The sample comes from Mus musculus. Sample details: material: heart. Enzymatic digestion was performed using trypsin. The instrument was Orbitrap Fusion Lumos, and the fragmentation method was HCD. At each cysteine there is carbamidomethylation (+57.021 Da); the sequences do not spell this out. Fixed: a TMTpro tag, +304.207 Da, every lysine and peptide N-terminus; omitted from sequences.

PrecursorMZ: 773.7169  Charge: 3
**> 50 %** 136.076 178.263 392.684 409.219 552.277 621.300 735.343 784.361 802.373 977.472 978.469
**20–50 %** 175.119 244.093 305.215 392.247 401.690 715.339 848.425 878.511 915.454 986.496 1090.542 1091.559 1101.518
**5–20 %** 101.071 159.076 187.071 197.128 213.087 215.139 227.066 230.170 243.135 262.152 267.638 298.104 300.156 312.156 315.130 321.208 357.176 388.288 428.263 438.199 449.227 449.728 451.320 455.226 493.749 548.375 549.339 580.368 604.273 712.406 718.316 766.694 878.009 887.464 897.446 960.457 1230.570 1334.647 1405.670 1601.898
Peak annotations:
175.119 → y1 +R
262.152 → y2 +S
409.219 → y3 +F
621.300 → y5 +PD
735.343 → y6 +N
848.425 → y7 +L
977.472 → y8 +E
1090.542 → y9 +L
392.247 → b1 +S
552.277 → b2 +C
715.339 → b3 +Y
802.373 → b4 +S
915.454 → b5 +L
986.496 → b6 +A
1101.518 → b7 +D
604.273 → y5-NH3
718.316 → y6-NH3
784.361 → b4-H2O
897.446 → b5-H2O
887.464 → a5
159.076 → AD-CO internal
187.071 → AD internal
213.087 → PD internal
215.139 → LE-CO internal
243.135 → LE internal
244.093 → DQ internal
300.156 → LAD internal
315.130 → ADQ internal
357.176 → DQL internal
101.071 → imm(Q)
136.076 → imm(Y)
305.215 → cleaved tag
978.469 → y8 iso1
Ranking:
* SCYSLADQLELNPDFSR, probability 99%
PTMs: only the fixed ones
Chemical formula: C94[13C]7H156N24[15N]2O34S
Calculated mass: 2318.1174 Da
Precursor error: +5.0 ppm
Share of listed intensity explained: 65%
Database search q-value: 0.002
From protein: Glycogen debranching enzyme (Agl, F8VPN4)
Protein's organism: Mus musculus
Order taken from the database: P13-D14